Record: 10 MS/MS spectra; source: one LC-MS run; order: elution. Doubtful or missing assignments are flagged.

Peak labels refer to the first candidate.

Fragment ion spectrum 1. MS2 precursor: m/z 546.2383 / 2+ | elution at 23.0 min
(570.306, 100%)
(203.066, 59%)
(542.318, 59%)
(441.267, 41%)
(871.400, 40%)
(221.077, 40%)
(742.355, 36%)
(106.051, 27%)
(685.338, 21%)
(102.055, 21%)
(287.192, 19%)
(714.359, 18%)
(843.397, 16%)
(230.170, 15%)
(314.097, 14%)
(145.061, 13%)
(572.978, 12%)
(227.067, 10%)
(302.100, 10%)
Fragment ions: 106.051 y1 | 221.077 y2 | 287.192 b1 | 441.267 b3 | 570.306 b4 | 685.338 b5 | 742.355 b6 | 871.400 b7 | 203.066 y2-18 | 542.318 a4 | 714.359 a6 | 302.100 internal GEN[Deamidated] | 102.055 E immonium | 230.170 cleaved tag
What it could be:
- [TMT6plex]-GPGEN[Deamidated]GEDS (99%)
Taxon: Mus musculus; Residues whose order the peaks leave open: P2-G3

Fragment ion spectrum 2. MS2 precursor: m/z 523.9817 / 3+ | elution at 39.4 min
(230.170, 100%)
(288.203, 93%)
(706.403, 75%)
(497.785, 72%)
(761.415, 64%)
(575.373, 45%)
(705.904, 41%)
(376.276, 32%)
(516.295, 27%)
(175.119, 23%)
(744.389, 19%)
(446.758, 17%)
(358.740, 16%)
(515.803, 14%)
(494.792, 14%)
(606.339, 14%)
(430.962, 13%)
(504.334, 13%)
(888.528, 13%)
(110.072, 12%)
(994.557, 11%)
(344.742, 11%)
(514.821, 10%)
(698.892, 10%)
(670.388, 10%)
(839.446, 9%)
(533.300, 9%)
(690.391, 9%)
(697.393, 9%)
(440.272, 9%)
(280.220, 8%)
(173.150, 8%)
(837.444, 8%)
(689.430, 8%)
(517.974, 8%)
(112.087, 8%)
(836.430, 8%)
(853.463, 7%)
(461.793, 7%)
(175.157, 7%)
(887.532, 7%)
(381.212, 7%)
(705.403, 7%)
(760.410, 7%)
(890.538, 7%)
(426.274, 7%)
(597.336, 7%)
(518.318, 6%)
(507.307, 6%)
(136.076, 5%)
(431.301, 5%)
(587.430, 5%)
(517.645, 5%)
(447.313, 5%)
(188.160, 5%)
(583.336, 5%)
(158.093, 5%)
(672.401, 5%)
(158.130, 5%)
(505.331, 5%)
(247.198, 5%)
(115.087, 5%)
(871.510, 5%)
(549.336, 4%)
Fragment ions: 376.276 y1 | 504.334 y2 | 575.373 y3 | 853.463 y5 | 587.430 b1 | 358.740 b2(2+) | 440.272 b3(2+) | 994.557 b4 | 497.785 b4(2+) | 533.300 b5(2+) | 597.336 b6(2+) | 836.430 y5-17 | 517.645 prec-18(3+) | 517.974 prec-17(3+) | 136.076 Y immonium | 230.170 cleaved tag
What it could be:
- [TMT6plex]-K[TMT6plex]EYDAQK[TMT6plex] picked at isotope +1 (99%)
Taxon: Mus musculus; Residues whose order the peaks leave open: none

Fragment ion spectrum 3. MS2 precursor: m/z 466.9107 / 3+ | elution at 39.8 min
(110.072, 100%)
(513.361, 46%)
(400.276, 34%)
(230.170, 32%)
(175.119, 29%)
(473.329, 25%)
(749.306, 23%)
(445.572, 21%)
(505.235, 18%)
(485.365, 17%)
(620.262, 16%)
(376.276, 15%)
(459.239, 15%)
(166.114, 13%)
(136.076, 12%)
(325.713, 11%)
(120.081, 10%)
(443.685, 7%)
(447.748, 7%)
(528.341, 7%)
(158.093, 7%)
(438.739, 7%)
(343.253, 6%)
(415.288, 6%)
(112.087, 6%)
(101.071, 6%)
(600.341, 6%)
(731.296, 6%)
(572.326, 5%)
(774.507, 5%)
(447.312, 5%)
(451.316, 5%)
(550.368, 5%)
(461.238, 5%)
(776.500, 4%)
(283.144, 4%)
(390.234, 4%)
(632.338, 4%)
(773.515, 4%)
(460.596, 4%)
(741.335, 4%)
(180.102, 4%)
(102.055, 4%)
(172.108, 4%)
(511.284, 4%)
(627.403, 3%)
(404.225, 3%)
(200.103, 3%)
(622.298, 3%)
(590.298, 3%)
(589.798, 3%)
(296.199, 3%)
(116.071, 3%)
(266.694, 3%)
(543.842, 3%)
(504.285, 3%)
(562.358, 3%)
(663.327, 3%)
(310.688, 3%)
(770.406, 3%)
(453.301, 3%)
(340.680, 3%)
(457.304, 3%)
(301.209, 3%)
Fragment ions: 175.119 y1 | 505.235 y4 | 620.262 y5 | 749.306 y6 | 443.685 y7(2+) | 343.253 b1 | 400.276 b2 | 513.361 b3 | 325.713 b4(2+) | 390.234 b5(2+) | 447.748 b6(2+) | 158.093 y1-17 | 731.296 y6-18 | 438.739 b6-18(2+) | 485.365 a3 | 461.238 prec-17(3+) | 101.071 Q immonium | 102.055 E immonium | 110.072 H immonium | 112.087 R-17 immonium | 230.170 cleaved tag
What it could be:
- [TMT6plex]-LGIHEDSQN[Deamidated]R (80%)
- [TMT6plex]-LGIHEDSQ[Deamidated]NR (15%)
Taxon: Mus musculus

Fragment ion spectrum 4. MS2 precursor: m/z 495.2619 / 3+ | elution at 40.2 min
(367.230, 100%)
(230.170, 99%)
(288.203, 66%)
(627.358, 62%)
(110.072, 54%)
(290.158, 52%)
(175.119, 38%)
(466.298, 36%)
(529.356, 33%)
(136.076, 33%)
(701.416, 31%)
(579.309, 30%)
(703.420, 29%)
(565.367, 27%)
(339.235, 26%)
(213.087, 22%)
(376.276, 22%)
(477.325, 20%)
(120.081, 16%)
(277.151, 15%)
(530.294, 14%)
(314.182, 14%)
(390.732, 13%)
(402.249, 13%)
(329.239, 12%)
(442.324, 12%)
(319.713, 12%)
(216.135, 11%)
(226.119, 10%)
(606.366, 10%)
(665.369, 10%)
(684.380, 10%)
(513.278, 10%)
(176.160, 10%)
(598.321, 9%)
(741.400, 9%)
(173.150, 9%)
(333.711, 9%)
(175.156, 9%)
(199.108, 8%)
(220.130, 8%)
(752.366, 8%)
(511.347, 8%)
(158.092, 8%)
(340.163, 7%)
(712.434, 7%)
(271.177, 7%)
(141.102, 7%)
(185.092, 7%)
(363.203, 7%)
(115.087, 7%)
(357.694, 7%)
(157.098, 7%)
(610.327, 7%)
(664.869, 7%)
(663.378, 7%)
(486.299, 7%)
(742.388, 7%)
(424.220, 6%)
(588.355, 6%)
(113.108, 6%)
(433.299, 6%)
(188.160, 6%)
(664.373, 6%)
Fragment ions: 175.119 y1 | 288.203 y2 | 402.249 y3 | 627.358 y5 | 314.182 y5(2+) | 741.400 y6 | 367.230 b1 | 579.309 b3 | 290.158 b3(2+) | 158.092 y1-17 | 271.177 y2-17 | 513.278 y4-17 | 610.327 y5-17 | 339.235 a1 | 185.092 internal PD-28 | 213.087 internal PD | 226.119 internal PQ | 340.163 internal NPQ | 110.072 H immonium | 136.076 Y immonium | 230.170 cleaved tag
What it could be:
- [TMT6plex]-HPDYNPQNIR picked at isotope +1 (99%)
Taxon: Mus musculus; Residues whose order the peaks leave open: P2-D3, P6-Q7

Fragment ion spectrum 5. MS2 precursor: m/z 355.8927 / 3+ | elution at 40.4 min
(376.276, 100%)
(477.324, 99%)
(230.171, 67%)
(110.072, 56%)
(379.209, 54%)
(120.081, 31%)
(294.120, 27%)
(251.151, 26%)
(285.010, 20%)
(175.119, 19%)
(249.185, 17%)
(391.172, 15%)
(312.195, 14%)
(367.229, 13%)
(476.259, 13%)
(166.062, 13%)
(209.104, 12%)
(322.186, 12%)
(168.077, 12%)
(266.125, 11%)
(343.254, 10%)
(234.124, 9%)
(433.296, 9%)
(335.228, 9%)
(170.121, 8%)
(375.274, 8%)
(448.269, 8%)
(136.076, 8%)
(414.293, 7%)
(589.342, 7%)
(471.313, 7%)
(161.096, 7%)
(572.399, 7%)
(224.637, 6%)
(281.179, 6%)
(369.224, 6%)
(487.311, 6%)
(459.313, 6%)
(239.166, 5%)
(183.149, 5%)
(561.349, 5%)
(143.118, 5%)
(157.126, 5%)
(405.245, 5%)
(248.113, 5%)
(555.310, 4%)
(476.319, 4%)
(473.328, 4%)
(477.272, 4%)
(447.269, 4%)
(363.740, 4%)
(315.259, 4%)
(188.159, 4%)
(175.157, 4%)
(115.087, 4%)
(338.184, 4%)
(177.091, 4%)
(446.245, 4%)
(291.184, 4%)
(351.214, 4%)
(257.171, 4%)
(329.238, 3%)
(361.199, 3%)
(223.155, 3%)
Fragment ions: 376.276 y1 | 477.324 y2 | 239.166 y2(2+) | 251.151 b2 | 322.186 b3 | 379.209 b4 | 476.259 b5 | 589.342 b6 | 459.313 y2-18 | 572.399 y3-18 | 335.228 y4-18(2+) | 363.740 y5-18(2+) | 361.199 b4-18 | 223.155 a2 | 351.214 a4 | 448.269 a5 | 561.349 a6 | 209.104 internal HA | 266.125 internal HAG | 110.072 H immonium | 230.171 cleaved tag
What it could be:
- IHAGPITK[TMT6plex] (99%)
Taxon: Mus musculus; Residues whose order the peaks leave open: I1-H2

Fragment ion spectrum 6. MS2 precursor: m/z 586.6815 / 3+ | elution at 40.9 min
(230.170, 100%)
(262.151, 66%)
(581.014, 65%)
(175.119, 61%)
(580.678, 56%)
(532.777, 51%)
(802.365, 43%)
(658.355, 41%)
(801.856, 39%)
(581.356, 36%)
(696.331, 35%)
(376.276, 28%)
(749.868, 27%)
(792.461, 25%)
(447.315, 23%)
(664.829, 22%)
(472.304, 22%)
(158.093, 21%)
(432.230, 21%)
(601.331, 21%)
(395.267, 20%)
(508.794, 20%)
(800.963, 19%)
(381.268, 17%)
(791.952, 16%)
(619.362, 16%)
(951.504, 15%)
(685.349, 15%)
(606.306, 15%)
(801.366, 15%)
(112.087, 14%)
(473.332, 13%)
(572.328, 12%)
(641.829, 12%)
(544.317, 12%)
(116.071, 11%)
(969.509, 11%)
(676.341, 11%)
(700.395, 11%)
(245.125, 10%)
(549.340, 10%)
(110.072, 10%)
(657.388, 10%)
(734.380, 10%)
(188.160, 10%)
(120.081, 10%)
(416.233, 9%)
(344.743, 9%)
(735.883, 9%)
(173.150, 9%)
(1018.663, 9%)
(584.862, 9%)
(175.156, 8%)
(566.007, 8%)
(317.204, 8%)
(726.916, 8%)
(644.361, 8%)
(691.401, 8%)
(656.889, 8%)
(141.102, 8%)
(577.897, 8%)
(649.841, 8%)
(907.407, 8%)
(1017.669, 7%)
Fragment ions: no assignments
What it could be: none found

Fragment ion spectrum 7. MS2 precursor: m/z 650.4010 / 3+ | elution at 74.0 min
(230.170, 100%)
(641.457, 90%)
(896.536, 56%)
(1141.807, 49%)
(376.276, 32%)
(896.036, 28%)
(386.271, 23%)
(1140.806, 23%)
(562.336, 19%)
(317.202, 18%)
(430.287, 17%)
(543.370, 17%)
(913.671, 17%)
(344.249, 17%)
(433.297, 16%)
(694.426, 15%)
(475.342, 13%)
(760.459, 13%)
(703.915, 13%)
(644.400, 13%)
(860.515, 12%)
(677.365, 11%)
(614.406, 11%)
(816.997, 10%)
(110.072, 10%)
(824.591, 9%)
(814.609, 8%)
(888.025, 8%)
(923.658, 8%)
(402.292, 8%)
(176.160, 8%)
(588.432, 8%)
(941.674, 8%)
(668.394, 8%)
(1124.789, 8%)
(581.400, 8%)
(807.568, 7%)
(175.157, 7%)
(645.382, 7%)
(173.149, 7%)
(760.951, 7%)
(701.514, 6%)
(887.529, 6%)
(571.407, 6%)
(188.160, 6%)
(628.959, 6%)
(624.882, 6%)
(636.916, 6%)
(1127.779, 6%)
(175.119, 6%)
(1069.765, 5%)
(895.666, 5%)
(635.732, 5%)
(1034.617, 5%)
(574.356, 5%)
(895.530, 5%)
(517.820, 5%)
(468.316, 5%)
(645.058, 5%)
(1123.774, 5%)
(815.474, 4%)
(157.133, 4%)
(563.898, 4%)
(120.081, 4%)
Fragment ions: 376.276 y1 | 433.297 y2 | 562.336 y3 | 677.365 y4 | 1034.617 y5 | 517.820 y5(2+) | 574.356 y6(2+) | 624.882 y7(2+) | 668.394 y8(2+) | 703.915 y9(2+) | 760.459 y10(2+) | 816.997 y11(2+) | 317.202 b1 | 430.287 b2 | 543.370 b3 | 614.406 b4 | 636.916 b8(2+) | 694.426 b9(2+) | 402.292 a2 | 644.400 prec-18(3+) | 230.170 cleaved tag
What it could be:
- [TMT6plex]-SILASTLK[TMT6plex]DEGK[TMT6plex] (99%)
Taxon: Mus musculus; Residues whose order the peaks leave open: none

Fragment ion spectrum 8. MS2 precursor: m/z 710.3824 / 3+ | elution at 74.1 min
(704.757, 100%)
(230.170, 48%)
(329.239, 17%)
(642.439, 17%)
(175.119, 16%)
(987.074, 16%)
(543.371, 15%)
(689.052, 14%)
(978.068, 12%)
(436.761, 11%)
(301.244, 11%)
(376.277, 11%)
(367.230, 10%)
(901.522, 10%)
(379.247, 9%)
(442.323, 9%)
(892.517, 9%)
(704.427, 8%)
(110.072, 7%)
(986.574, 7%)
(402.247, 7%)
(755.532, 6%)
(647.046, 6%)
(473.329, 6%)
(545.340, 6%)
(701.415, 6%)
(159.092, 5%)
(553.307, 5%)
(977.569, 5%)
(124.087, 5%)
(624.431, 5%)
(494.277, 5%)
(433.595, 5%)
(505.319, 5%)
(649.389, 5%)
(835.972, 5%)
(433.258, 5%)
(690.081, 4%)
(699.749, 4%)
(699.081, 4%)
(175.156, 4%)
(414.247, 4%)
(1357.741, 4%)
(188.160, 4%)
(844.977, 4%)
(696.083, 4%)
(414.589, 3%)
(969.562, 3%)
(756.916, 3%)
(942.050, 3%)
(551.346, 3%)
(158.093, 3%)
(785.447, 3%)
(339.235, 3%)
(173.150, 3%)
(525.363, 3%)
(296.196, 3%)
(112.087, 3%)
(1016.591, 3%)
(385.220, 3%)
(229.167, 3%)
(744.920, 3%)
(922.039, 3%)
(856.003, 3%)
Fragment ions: 376.277 y1 | 473.329 y2 | 379.247 y5(2+) | 436.761 y6(2+) | 494.277 y7(2+) | 367.230 b1 | 553.307 b2 | 339.235 a1 | 689.052 prec-64(3+) | 110.072 H immonium | 112.087 R-17 immonium | 159.092 W immonium | 230.170 cleaved tag
What it could be:
- [TMT6plex]-HWPFM[Oxidation]VVN[Deamidated]DAGRPK[TMT6plex] (40%)
- [TMT6plex]-HWP[Oxidation]FMVVN[Deamidated]DAGRPK[TMT6plex] (5%)
- something unlisted (55%)

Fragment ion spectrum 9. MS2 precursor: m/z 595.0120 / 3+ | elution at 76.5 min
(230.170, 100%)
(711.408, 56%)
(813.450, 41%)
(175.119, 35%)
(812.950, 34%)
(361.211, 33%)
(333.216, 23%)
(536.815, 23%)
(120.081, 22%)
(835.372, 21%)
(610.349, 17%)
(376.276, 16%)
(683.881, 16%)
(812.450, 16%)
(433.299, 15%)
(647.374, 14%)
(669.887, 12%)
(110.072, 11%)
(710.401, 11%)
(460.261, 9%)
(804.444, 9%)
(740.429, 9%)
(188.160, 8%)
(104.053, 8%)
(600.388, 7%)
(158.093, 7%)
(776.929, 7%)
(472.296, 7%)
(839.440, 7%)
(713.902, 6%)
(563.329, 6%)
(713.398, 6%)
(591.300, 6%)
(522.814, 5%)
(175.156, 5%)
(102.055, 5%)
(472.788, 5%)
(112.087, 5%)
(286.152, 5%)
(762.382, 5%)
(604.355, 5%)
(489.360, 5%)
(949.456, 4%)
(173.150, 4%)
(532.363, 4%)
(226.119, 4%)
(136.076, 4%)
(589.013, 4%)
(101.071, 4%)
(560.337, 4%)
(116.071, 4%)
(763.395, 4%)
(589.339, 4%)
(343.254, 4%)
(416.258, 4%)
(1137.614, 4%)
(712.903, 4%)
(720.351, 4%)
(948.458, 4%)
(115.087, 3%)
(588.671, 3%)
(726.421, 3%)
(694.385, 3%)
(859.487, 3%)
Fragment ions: 175.119 y1 | 416.258 y3 | 563.329 y4 | 710.401 y5 | 839.440 y6 | 711.408 y9(2+) | 361.211 b1 | 472.296 b4(2+) | 536.815 b5(2+) | 610.349 b6(2+) | 683.881 b7(2+) | 740.429 b8(2+) | 158.093 y1-17 | 286.152 y2-17 | 333.216 a1 | 588.671 prec-18(3+) | 226.119 internal PQ | 859.487 internal PQK[TMT6plex]EF | 101.071 Q immonium | 102.055 E immonium | 104.053 M immonium | 112.087 R-17 immonium | 120.081 F immonium | 230.170 cleaved tag
What it could be:
- [TMT6plex]-MPQK[TMT6plex]EFFLQR picked at isotope +1 (99%)
Taxon: Mus musculus; Residues whose order the peaks leave open: P2-K4

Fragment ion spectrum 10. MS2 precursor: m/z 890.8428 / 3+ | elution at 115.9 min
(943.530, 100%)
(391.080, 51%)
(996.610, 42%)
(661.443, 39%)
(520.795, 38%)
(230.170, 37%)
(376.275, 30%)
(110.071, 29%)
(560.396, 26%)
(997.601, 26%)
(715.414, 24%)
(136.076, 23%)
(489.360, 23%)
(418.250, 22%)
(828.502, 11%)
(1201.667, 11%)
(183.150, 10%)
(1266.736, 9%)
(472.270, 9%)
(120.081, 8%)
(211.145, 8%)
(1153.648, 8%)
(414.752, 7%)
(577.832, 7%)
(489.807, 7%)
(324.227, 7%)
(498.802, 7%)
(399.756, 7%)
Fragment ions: 376.275 y1 | 489.360 y2 | 560.396 y3 | 661.443 y4 | 399.756 y5(2+) | 996.610 y7 | 498.802 y7(2+) | 418.250 b2 | 715.414 b5 | 828.502 b6 | 943.530 b7 | 183.150 internal PL-28 | 211.145 internal PL | 324.227 internal PLL | 110.071 H immonium | 120.081 F immonium | 230.170 cleaved tag
What it could be:
- [TMT6plex]-STPSLLDPLLAMGFPTHTALK[TMT6plex] picked at isotope +2 (99%)
Taxon: Mus musculus; Residues whose order the peaks leave open: S1-T2, P3-L5, P8-F14, P15-T16

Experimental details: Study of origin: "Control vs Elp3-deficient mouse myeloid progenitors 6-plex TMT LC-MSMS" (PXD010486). Sample origin: Mus musculus. FACS-sorted Lin- Sca1- Kit+ cells; RIPA lysis, methanol-chloroform precipitation, TCEP/iodoacetamide, trypsin; TMT 6-plex labelling, offline C18 reversed-phase fractionation into 10 pools; nanoLC C18, Q Exactive Plus, top-20 DDA HCD. Sample conditions: material: bone marrow myeloid progenitor cells (Lineage- Sca1- Kit+); genotypes mixed: control (Elp3 floxed) and Elp3-deficient (Elp3 floxed vav-iCre), 3 each. For digestion, trypsin was used.